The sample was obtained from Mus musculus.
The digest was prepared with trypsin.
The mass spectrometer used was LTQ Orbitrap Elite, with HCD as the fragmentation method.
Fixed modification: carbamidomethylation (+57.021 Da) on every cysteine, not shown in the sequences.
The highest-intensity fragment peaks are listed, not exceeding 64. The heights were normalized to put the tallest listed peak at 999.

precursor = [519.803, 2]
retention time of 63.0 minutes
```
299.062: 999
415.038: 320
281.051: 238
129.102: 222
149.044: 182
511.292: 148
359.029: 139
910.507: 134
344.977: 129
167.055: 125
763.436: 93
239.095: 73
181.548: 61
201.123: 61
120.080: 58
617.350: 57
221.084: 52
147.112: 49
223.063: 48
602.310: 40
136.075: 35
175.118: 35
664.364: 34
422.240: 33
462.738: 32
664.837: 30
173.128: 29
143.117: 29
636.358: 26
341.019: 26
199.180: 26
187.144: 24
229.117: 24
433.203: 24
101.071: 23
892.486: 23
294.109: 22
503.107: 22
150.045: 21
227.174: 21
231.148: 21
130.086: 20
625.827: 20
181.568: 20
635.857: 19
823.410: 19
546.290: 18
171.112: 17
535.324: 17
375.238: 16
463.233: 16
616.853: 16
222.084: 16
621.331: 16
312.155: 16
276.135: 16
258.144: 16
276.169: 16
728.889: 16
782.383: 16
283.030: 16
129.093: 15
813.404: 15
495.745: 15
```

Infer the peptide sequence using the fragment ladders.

The precursor has m/z 519.803 and charge 2+, which gives a neutral mass of 1037.591 Da.

y ions read from the C-terminal end; the starting point is water plus a proton (19.018):
y1 147.112: +128.094 = K
y3 422.240: +275.128 = a gap that fits F + Q, or K + M(+15.99) (order open)
y4 535.324: +113.084 = L/I
y5 664.364: +129.040 = E
y6 763.436: +99.072 = V
y7 910.507: +147.071 = F
From the last y ion up to MH+: 128.09 = K

Reading from the N-terminal end, the b series starts at a proton (1.007):
b2 276.169: +275.162 = a gap that fits F + K (order open)
b3 375.238: +99.069 = V
b? 892.486: +517.248 = a gap of unknown composition
Spacing between the final b ion and MH+ minus water: 128.10 = K

These singly charged ions give only part of the sequence: KFVEL[gap 275.128]K. L = Leu or Ile.

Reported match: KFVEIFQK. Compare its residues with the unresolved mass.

- FQ: calculated 275.127, observed 275.128
Its calculated mass is 1037.591 Da, and the precursor gives 1037.591.

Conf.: confident
Matched peaks: 147.112 is y1; 422.240 is y3; 535.324 is y4; 664.364 is y5; 763.436 is y6; 910.507 is y7; 276.169 is b2; 375.238 is b3; 892.486 is b7; 129.102 is y1-H2O; 130.086 is y1-NH3; 258.144 is y2-NH3; 511.292 is prec-NH3++; 101.071 is immonium Q; 120.080 is immonium F